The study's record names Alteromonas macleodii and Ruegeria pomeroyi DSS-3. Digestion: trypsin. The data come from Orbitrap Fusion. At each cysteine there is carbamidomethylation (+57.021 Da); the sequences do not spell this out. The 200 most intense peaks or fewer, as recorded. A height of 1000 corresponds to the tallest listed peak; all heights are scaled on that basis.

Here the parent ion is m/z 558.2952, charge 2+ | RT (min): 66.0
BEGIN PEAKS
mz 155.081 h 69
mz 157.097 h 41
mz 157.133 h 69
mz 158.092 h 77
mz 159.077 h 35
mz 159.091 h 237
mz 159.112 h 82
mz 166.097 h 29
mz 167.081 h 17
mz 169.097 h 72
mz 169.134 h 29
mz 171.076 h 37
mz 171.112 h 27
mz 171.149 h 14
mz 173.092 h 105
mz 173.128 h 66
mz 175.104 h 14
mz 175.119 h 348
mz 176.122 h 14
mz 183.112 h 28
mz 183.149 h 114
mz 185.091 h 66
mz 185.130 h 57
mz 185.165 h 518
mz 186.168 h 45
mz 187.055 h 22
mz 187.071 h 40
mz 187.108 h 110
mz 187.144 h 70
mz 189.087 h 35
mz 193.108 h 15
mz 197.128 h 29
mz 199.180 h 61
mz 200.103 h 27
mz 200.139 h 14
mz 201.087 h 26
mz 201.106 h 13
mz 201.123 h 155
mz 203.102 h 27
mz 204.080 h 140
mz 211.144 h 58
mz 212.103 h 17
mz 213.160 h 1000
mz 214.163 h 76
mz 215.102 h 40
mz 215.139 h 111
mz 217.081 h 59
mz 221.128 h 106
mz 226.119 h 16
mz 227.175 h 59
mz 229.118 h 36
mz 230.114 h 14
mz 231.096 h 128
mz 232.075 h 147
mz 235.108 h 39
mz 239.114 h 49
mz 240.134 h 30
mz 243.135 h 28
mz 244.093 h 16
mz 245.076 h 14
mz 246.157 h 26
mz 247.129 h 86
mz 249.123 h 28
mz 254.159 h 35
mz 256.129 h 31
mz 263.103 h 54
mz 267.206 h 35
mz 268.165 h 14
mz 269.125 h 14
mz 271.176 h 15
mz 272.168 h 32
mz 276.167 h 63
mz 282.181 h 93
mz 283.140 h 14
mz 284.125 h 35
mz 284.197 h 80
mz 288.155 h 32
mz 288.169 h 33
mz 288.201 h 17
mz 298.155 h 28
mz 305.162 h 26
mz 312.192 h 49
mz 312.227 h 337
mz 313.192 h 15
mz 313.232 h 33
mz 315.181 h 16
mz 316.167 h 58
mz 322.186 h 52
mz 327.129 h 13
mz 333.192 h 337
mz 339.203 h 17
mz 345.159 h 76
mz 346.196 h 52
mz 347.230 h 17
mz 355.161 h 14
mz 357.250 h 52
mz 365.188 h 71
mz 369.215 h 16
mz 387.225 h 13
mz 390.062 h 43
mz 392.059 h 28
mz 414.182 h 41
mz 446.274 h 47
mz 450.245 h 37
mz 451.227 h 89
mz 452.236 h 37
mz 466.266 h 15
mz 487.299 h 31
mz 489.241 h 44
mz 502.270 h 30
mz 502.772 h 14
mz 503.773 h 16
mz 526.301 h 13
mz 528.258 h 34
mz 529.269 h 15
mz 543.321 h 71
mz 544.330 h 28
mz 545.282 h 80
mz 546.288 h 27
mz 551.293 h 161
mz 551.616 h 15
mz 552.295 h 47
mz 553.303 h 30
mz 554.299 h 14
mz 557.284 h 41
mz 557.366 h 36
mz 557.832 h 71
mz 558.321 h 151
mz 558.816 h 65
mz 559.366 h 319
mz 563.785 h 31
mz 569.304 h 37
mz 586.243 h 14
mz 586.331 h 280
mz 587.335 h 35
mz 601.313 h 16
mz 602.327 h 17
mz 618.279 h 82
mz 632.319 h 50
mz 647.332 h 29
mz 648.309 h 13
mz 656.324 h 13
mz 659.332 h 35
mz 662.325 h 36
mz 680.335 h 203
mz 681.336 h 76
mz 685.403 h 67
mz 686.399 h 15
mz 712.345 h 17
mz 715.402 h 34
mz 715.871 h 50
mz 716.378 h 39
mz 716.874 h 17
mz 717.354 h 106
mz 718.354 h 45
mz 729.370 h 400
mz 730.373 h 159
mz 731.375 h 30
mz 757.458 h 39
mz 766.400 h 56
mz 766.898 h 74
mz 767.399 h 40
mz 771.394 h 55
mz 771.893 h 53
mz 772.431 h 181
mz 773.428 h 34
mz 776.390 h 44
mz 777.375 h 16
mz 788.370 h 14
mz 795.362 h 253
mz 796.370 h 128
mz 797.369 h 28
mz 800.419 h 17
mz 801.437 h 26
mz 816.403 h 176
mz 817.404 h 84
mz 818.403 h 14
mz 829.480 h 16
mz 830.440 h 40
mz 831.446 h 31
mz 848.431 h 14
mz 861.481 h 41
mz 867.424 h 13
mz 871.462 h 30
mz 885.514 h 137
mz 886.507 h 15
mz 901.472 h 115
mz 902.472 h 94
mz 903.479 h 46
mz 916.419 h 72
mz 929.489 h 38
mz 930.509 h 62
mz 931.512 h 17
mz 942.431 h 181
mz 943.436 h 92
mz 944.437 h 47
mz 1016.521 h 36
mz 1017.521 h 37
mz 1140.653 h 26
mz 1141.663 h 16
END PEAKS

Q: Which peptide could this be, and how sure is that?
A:
1. VSLSPSPCLR (confidence 99%)

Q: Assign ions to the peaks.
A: y6 = 729.370 | y1 = 175.119 | y7 = 816.403 | y6 M+1 = 730.373 | b2 = 187.108 | b3-H2O = 282.181 | y7 M+1 = 817.404 | a2 = 159.112 | y4 = 545.282 | y1-NH3 = 158.092 | b2-H2O = 169.097 | y6 2+ = 365.188 | y5 = 632.319 | y8 = 929.489 | y9 M+1 = 1017.521 | y9 = 1016.521 | y4-NH3 = 528.258 | y6 M+2 = 731.375 | y4 M+1 = 546.288 | y2 = 288.201 | y6-NH3 = 712.345 | b4-H2O = 369.215 | y2-NH3 = 271.176 | b5-H2O = 466.266 | y1 M+1 = 176.122 | y7 M+2 = 818.403 | b4 = 387.225
Apparently also in the isolation window: EVMGATNPADAAPGTIR (3+, m/z 557.61): b2 = 229.118 | y4 = 446.274 | y5 = 543.321 | y7 = 685.403 | y9 = 871.462